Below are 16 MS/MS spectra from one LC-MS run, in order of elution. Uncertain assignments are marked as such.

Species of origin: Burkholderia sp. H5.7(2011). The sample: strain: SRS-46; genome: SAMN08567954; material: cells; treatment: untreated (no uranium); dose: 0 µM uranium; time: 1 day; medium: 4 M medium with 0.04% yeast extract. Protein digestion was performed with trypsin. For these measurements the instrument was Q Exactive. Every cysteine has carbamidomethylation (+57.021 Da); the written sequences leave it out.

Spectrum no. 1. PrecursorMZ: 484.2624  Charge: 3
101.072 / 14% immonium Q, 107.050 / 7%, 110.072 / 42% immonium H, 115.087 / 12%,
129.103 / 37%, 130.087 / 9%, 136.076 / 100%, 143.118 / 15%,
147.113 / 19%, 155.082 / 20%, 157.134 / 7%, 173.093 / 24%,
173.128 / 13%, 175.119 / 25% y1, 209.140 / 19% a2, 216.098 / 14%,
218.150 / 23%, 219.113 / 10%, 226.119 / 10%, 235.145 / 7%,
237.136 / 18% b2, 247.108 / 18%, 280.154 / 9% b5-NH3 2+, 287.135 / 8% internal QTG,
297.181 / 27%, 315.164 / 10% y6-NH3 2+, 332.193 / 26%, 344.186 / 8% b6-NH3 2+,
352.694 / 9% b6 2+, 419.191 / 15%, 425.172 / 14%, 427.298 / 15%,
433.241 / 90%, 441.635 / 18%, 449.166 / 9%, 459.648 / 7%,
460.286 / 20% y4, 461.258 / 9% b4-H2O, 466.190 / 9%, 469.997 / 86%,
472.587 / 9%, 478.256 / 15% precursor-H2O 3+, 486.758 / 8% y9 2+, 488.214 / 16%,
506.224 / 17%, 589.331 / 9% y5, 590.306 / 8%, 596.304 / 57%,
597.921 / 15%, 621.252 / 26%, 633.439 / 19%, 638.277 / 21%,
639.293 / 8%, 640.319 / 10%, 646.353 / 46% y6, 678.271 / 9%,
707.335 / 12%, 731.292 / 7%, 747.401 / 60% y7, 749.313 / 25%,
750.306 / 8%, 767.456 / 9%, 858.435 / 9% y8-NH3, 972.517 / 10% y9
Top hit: HVKNPQTGESVVR - near certain, 99%
Mods: none
Chemical formula: C61H103N21O20
Observed mass: 1449.765 Da

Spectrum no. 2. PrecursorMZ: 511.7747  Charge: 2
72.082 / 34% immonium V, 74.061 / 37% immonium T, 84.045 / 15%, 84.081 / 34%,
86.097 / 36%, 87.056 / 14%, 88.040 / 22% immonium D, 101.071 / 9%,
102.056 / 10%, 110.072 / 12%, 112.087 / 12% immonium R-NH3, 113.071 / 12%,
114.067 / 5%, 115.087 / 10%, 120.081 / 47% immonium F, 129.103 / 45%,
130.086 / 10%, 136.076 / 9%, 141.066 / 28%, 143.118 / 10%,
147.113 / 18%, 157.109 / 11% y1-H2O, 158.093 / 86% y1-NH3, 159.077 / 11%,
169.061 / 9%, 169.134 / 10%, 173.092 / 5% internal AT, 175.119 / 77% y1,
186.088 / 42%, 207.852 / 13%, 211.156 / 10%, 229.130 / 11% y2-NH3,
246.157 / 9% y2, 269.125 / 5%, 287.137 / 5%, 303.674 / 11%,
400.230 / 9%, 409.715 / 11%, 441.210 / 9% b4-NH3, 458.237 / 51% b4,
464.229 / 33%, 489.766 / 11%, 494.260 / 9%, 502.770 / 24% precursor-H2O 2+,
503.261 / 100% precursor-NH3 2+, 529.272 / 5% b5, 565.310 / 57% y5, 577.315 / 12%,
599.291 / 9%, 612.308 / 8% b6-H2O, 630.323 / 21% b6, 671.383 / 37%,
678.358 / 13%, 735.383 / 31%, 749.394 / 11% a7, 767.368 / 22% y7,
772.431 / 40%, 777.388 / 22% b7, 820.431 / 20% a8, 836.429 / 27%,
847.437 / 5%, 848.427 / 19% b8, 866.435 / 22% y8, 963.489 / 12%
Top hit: RVSDATFAR - near certain, 99%
Mods: none
Chemical formula: C43H71N15O14
Observed mass: 1021.535 Da

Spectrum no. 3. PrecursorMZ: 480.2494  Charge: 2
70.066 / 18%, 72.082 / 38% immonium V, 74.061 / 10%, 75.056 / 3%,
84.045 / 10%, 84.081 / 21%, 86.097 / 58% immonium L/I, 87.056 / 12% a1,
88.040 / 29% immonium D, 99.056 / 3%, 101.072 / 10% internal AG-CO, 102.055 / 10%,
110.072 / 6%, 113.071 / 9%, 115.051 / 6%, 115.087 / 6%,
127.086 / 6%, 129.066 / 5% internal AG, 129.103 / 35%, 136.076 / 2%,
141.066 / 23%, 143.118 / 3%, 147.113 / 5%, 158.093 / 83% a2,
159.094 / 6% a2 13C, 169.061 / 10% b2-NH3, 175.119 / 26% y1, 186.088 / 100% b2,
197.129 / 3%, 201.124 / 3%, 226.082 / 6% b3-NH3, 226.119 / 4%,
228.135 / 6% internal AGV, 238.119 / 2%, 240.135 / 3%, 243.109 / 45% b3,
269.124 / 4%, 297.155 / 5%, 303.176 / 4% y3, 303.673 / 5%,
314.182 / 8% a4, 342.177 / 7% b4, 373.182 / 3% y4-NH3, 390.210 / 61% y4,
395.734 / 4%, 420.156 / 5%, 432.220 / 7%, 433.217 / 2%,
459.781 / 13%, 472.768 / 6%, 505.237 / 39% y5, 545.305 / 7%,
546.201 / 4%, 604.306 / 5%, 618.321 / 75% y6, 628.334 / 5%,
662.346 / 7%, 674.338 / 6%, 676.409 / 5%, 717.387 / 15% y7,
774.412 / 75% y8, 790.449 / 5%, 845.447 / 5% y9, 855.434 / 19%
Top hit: NAGVLDSGAR - near certain, 99%
Mods: none
Chemical formula: C38H66N14O15
Observed mass: 958.484 Da

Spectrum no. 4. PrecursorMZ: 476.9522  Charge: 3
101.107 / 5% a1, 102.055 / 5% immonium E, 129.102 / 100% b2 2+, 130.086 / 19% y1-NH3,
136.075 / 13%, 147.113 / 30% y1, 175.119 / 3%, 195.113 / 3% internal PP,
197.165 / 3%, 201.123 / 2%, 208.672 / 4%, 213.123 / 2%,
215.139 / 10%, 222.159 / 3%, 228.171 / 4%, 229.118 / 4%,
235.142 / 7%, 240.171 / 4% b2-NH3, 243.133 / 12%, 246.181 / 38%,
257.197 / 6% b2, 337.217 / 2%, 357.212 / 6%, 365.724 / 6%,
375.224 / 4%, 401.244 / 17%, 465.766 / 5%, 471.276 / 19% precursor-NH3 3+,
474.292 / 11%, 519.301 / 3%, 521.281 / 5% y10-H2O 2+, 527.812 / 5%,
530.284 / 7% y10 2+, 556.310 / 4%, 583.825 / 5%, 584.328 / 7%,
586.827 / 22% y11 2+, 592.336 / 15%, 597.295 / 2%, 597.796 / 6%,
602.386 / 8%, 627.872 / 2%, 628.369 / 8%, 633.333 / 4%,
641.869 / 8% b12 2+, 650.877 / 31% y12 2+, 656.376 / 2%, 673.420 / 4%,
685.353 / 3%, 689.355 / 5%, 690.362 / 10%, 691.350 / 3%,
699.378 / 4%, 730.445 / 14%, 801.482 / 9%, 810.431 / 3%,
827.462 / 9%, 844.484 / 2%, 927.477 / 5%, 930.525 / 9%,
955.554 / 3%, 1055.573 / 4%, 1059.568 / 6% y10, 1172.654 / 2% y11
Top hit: KKLPPGANPEHLK - likely, 80%
Observed mass: 1427.835 Da

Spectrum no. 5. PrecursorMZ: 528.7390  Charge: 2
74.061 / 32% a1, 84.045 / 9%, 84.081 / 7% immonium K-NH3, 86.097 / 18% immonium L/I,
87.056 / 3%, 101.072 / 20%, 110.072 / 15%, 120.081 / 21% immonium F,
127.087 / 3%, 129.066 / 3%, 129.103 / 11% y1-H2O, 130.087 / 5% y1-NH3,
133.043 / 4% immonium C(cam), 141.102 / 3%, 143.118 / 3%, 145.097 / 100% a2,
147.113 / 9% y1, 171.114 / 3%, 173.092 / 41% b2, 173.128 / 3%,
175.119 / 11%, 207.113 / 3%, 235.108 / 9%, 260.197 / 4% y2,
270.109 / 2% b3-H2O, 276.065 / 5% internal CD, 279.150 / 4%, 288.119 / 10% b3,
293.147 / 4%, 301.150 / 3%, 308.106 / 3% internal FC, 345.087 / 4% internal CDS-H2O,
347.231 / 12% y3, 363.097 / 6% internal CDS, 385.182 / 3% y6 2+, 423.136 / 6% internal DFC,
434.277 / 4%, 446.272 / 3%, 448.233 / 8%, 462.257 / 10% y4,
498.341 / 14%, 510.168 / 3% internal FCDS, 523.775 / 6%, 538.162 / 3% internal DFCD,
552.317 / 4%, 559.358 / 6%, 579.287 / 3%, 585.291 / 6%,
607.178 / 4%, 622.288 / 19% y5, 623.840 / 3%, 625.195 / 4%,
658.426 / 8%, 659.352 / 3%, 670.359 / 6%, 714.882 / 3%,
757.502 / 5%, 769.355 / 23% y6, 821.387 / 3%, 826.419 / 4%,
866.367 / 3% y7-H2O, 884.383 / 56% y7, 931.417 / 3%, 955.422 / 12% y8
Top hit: TADFCDSLK - near certain, 99%
Mods: only the fixed ones
Chemical formula: C44H69N11O17S
Observed mass: 1055.463 Da
Likely co-fragmented peptide: TAQVVLVATR (2+, m/z 529.32): y1 (175.119); b3 (301.150); y4 (446.272); y5 (559.358); y6 (658.426)

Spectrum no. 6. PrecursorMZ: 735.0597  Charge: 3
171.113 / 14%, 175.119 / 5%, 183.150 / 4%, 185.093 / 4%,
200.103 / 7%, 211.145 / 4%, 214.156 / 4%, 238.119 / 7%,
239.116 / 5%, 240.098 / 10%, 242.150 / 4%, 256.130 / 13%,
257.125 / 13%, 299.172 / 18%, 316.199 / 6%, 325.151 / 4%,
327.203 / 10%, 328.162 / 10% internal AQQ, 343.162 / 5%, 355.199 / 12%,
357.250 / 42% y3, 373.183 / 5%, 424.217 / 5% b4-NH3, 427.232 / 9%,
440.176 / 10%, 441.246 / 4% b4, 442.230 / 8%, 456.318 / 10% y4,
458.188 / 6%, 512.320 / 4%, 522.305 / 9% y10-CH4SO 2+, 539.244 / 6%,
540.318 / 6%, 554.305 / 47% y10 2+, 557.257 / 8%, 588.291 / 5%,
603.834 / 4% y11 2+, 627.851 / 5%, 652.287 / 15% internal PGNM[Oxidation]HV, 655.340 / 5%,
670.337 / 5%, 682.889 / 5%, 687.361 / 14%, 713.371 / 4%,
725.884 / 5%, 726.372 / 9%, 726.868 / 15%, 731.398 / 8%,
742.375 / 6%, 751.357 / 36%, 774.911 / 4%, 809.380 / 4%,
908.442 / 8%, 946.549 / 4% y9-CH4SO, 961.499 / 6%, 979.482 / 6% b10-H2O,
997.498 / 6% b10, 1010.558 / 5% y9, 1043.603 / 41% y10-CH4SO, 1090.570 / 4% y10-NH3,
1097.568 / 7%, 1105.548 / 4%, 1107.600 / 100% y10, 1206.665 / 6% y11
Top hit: LAQQLDSPSGVPGNM[Oxidation]HVVPLK - very likely, 90%
Mods: oxidation on M15
Chemical formula: C96H159N27O30S
Observed mass: 2202.157 Da

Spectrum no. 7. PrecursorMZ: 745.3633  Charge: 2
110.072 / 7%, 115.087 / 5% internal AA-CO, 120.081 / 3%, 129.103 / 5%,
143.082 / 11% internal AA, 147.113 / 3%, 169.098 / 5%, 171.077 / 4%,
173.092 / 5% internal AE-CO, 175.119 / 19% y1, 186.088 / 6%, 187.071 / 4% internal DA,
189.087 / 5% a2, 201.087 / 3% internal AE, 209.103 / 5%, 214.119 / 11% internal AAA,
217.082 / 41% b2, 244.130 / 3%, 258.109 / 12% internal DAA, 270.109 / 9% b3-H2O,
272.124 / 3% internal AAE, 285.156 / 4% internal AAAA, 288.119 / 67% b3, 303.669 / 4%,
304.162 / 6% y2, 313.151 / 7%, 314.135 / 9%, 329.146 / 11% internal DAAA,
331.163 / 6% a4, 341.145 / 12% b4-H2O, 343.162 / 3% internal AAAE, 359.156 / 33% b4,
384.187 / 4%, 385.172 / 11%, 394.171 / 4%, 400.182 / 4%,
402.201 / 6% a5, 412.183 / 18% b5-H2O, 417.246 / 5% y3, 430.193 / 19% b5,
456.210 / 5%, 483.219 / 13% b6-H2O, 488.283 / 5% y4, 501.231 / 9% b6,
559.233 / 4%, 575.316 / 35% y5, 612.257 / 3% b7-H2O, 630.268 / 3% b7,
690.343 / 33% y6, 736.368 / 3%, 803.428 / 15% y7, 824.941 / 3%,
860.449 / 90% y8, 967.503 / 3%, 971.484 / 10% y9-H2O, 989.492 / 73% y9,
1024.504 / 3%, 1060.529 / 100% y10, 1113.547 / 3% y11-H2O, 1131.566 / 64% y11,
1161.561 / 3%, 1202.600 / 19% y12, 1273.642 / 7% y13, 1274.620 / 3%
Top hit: TDAAAAEGIDSAIER - near certain, 99%
Mods: none
Chemical formula: C60H100N18O26
Observed mass: 1488.712 Da

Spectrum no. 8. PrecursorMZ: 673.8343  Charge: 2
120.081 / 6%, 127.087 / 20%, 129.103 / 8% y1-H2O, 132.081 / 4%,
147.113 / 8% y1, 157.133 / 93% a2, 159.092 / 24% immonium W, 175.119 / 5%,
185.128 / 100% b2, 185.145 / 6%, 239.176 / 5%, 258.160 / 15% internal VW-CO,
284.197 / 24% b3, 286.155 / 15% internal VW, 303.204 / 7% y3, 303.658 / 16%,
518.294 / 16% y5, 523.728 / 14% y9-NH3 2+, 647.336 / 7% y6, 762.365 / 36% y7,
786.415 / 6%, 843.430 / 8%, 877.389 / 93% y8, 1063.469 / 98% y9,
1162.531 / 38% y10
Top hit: AIVWDDESQGVK - near certain, 99%
Mods: none
Chemical formula: C59H91N15O21
Observed mass: 1345.654 Da

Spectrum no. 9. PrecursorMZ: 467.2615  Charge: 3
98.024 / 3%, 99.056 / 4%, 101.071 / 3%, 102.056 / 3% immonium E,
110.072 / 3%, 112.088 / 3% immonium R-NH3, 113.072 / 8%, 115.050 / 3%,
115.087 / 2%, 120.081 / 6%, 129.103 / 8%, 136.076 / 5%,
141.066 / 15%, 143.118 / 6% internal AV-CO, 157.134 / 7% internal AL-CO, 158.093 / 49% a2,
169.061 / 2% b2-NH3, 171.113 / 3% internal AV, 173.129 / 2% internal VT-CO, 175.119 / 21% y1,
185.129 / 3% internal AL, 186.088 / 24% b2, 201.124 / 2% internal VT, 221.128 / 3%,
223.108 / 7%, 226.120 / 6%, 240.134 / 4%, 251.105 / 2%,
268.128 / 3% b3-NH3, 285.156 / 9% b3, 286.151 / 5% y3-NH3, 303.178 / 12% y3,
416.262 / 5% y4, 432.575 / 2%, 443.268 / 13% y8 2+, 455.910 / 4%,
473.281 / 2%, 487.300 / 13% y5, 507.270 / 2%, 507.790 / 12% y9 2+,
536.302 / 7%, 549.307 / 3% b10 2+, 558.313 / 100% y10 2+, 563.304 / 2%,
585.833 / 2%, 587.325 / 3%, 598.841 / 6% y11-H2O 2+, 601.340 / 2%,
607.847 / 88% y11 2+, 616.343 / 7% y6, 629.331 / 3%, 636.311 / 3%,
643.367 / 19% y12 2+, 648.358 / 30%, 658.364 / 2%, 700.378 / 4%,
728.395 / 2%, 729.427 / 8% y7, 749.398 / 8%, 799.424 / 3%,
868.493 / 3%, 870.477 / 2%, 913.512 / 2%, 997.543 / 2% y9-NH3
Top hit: NAVTERLEALGAR - near certain, 99%
Mods: none
Chemical formula: C58H102N20O20
Observed mass: 1398.763 Da

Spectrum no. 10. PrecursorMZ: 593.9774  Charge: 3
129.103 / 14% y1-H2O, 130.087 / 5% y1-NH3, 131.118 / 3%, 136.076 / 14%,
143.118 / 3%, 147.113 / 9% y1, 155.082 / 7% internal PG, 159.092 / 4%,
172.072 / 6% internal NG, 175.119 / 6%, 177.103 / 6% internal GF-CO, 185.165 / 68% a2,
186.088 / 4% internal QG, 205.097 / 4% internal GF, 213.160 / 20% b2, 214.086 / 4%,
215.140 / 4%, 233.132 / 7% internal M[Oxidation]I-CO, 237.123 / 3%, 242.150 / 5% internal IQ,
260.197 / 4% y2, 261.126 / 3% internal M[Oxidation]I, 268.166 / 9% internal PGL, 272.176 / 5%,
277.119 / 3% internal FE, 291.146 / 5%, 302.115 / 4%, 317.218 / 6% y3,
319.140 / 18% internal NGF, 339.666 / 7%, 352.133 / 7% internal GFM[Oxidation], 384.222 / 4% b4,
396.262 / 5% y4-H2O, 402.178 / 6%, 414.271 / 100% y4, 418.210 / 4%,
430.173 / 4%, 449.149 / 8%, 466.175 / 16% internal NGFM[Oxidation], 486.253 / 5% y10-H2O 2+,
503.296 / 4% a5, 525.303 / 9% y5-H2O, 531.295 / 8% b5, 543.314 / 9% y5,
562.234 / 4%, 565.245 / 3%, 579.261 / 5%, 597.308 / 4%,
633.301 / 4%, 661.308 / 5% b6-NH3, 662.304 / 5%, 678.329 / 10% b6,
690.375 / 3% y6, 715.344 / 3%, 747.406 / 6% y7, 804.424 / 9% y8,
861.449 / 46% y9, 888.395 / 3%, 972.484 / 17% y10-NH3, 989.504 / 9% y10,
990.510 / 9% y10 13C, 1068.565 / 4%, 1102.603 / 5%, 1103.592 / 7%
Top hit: VINGFM[Oxidation]IQGGGFEPGLK - near certain, 99%
Mods: oxidation on M6
Chemical formula: C81H126N20O23S
Observed mass: 1778.910 Da

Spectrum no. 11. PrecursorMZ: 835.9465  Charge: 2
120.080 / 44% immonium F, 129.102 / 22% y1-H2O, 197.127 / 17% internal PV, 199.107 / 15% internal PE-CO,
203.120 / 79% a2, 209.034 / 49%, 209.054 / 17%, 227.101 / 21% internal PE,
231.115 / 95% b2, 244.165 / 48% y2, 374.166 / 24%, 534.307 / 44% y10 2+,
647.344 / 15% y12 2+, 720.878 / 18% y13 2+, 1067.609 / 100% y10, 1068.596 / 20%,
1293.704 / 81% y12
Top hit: MVFPEPVISQAVEPK - very likely, 90%
Mods: none
Chemical formula: C77H123N17O22S
Observed mass: 1669.878 Da

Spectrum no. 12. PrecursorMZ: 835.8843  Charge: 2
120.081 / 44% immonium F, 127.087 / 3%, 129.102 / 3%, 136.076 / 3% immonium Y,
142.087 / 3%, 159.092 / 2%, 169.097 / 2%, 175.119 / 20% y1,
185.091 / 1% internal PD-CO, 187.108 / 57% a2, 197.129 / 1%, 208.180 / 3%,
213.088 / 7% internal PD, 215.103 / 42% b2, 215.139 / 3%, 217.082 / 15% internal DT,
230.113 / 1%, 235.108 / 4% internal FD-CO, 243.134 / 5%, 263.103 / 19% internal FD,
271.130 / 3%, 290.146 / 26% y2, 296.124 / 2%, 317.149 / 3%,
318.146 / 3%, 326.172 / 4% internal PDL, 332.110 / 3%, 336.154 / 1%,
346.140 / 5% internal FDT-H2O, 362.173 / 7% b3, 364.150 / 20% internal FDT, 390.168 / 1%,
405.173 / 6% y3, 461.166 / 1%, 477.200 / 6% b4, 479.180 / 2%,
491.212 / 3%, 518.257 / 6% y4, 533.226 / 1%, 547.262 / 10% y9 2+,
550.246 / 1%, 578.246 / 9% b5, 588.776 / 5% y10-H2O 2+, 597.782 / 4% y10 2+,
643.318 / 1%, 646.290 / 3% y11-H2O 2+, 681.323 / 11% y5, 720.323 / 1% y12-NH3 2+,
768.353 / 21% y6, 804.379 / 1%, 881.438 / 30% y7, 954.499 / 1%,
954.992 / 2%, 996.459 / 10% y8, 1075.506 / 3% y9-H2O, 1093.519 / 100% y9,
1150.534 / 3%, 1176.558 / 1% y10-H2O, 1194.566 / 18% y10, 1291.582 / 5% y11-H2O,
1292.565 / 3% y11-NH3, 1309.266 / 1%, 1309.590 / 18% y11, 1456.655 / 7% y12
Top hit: DVFDTPDLSYLDDR - near certain, 99%
Mods: none
Chemical formula: C73H107N17O28
Observed mass: 1669.754 Da

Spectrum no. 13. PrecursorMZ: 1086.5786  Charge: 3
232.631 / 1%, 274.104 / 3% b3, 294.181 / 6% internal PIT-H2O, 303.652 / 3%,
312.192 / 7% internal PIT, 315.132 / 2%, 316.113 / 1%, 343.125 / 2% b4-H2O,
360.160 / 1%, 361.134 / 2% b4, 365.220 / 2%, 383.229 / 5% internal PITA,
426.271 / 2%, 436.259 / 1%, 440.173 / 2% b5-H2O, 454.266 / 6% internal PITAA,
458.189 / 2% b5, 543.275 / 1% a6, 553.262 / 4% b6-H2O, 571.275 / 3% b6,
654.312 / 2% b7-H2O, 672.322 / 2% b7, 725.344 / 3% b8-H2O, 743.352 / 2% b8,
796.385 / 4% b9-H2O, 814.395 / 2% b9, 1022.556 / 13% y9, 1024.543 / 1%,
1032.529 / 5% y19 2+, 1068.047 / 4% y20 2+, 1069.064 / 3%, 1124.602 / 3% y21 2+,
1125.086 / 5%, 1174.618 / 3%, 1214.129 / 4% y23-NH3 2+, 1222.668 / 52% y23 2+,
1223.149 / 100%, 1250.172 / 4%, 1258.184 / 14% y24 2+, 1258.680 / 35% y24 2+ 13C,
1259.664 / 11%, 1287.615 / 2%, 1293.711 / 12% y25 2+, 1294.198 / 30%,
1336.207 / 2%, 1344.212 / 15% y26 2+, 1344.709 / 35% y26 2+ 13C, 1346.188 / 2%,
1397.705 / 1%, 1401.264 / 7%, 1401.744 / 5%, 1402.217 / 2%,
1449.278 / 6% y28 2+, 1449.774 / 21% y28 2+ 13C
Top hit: TDGSPITAAPVLAGNTLVVQTNDGGLYGFRPR - very likely, 90%
Mods: none
Chemical formula: C143H229N41O46
Observed mass: 3256.714 Da

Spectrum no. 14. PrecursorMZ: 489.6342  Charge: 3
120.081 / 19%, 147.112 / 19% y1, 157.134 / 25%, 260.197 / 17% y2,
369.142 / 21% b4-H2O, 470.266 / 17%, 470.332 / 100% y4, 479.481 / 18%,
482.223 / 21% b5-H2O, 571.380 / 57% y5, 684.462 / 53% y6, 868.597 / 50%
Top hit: EAADLVALLTPIIK - very likely, 90%
Mods: none
Chemical formula: C68H119N15O20
Observed mass: 1465.881 Da

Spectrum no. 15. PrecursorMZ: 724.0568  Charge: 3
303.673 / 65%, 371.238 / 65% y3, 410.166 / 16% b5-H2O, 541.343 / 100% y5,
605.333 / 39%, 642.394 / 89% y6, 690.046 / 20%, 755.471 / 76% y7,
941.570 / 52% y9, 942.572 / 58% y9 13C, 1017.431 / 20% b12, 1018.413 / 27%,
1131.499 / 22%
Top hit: DGPSAGGAMTTALVSVLTGIPVR - very likely, 90%
Mods: none
Chemical formula: C93H160N26O31S
Observed mass: 2169.149 Da

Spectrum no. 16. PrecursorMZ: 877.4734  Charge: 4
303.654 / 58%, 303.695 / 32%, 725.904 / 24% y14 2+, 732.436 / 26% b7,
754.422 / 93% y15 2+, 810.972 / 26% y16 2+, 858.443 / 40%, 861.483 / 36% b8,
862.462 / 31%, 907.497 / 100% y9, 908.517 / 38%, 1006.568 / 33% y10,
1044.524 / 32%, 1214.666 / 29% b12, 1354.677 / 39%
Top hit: IHPTAIVEPGAQIDESVEIGPYAIVGPHVTIGAR - toss-up, 60%
Observed mass: 3505.864 Da